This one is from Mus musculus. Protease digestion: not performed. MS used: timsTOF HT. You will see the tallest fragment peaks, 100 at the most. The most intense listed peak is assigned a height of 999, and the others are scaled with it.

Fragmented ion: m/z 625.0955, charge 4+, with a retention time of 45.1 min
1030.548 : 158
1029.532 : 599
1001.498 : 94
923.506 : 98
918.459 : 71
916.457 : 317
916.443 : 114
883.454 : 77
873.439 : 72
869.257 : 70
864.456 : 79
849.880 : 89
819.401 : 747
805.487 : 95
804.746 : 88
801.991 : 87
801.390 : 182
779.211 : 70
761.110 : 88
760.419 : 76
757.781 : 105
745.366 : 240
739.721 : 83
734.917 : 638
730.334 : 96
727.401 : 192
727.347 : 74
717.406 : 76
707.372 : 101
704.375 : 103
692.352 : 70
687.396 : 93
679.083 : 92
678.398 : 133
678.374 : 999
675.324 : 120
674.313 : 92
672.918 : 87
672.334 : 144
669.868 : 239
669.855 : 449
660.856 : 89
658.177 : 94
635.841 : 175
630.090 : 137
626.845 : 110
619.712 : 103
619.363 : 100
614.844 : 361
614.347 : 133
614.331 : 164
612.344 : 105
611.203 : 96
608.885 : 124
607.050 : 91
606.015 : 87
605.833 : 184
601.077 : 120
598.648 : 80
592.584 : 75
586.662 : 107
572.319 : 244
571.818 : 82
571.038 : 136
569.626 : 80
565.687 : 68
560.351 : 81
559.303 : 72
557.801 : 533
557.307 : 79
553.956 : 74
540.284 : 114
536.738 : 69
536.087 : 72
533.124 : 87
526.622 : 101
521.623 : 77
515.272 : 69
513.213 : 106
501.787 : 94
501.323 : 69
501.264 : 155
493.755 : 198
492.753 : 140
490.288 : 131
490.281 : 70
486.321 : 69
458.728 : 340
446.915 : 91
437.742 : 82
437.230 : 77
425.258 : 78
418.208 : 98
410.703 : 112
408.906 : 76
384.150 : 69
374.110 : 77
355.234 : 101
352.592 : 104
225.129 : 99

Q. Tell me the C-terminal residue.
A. Residue: asparagine (N).

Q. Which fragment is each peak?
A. 355.234 = int. LLQ, 418.208 = y3, 437.230 = y7++, 458.728 = b8++, 490.281 = y12+++, 492.753 = y8-NH3++, 501.264 = y8++, 515.272 = b9++, 557.801 = y9++, 571.818 = b10++, 572.319 = b5-NH3, 605.833 = y10-NH3++, 614.347 = y10++, 626.845 = b11-H2O++, 635.841 = b11++, 669.855 = y11-NH3++, 674.313 = y5, 678.374 = y11++, 704.375 = b6, 727.347 = y6-H2O, 734.917 = y12++, 745.366 = y6, 760.419 = y19+++, 801.390 = b7-H2O, 819.401 = b7, 873.439 = y7, 916.457 = b8, 1001.498 = y8, 1029.532 = b9

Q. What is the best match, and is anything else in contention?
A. FALRTDDPLLQLLQKAQQERN, confident

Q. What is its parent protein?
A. m7GpppX diphosphatase (Dcps, Q9DAR7), residues 318 to 338.

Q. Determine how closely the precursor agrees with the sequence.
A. By calculation the m/z is 625.0935, which means an error of +3.2 ppm.

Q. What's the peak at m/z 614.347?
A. At m/z 614.347: y10++, corresponding to the last 10 residues (LLQKAQQERN), charge 2+.